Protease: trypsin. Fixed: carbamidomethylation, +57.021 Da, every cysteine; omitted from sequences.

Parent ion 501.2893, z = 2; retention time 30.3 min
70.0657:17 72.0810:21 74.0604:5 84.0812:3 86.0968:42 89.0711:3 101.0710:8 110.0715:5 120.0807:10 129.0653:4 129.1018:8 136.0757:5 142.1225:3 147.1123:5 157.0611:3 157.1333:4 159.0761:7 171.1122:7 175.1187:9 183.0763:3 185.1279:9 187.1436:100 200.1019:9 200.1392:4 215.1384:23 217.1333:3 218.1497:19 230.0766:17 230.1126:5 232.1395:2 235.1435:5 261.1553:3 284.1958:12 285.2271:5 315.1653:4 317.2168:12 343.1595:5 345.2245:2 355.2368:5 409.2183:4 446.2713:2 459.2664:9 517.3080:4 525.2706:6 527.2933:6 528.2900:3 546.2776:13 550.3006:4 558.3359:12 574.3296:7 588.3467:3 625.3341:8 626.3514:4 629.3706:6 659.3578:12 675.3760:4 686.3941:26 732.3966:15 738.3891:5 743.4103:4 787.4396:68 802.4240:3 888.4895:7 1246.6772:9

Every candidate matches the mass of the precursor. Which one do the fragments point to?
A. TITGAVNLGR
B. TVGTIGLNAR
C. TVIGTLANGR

TITGAVNLGR, labeled A. Matched ions (b and y): 9 for A, 1 for B and 2 for C.

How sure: very high, 99%
Matched peaks: 72.0810 -> imm(V) | 74.0604 -> a1 | 86.0968 -> imm(L/I) | 101.0710 -> int GA-CO | 129.0653 -> int GA | 159.0761 -> int TG | 171.1122 -> int AV | 175.1187 -> y1 | 187.1436 -> a2 | 215.1384 -> b2 | 230.1126 -> int TGA | 232.1395 -> y2 | 345.2245 -> y3 | 459.2664 -> y4 | 558.3359 -> y5 | 629.3706 -> y6 | 686.3941 -> y7 | 787.4396 -> y8